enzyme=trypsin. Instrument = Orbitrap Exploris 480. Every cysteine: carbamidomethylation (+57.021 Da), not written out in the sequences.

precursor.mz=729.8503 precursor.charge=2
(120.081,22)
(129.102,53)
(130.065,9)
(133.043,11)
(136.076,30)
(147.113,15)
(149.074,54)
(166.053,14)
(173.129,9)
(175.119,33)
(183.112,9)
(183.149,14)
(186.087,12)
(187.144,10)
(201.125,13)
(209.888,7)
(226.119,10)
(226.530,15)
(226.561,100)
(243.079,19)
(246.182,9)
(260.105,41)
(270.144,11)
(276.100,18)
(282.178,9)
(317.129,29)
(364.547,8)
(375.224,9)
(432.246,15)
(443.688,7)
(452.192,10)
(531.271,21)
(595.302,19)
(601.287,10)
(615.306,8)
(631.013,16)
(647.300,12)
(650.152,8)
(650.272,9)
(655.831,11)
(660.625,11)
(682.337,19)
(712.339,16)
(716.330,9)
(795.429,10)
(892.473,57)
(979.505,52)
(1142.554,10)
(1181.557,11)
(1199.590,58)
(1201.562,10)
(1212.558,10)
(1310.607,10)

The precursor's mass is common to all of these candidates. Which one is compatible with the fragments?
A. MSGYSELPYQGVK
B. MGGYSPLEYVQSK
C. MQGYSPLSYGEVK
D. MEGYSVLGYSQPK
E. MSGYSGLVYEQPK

Option C.

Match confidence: 99%
Peaks accounted for: 1199.590 = y11 | 892.473 = y8 | 129.102 = y1-H2O | 979.505 = y9 | 260.105 = b2 | 136.076 = imm. Y | 317.129 = b3 | 682.337 = y6 | 595.302 = y5 | 243.079 = b2-NH3 | 147.113 = y1 | 432.246 = y4 | 647.300 = internal PLSYGE | 1142.554 = y10 | 795.429 = y7 | 1310.607 = y12-NH3 | 375.224 = y3 | 246.182 = y2